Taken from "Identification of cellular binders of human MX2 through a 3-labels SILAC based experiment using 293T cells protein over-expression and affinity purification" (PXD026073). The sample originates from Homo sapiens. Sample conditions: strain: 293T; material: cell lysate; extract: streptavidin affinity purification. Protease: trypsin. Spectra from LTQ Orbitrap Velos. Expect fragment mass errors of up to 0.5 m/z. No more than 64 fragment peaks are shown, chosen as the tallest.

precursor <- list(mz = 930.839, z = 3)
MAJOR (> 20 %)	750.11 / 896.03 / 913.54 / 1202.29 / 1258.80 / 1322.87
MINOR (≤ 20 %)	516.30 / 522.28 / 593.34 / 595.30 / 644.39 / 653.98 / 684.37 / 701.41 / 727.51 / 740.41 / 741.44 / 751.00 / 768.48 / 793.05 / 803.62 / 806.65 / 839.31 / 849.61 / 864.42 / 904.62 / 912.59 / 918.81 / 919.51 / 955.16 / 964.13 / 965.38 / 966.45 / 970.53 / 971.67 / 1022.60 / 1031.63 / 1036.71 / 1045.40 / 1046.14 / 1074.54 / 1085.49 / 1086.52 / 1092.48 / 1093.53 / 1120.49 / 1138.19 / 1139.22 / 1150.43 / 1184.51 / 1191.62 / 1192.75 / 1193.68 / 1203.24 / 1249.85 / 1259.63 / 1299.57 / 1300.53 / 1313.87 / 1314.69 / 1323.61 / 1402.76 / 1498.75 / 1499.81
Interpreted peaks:
mz,ion
516.30,y4
644.39,y5 +Q
701.41,y6 +G
864.42,y7 +Y
1093.53,y9 +QT
595.30,b5
1031.63,b9
653.98,b11++ +QF
727.51,b12++ +F
793.05,b13++ +M
849.61,b14++ +L
913.54,b15++ +Q
964.13,b16++ +T
1045.40,b17++ +Y
1138.19,b19++ +GQ
1202.29,b20++ +Q
1258.80,b21++ +L
1322.87,b22++ +Q
684.37,y6-NH3
904.62,b15-H2O++
955.16,b16-H2O++
1036.71,b17-H2O++
Possible identities:
  ISSH[+57.0215]IPLIIQFFMLQTYGQQLQK (55%)
  [+57.0215]-ISSHIPLIIQFFMLQTYGQQLQK (15%)
Same sequence; the site is what is uncertain.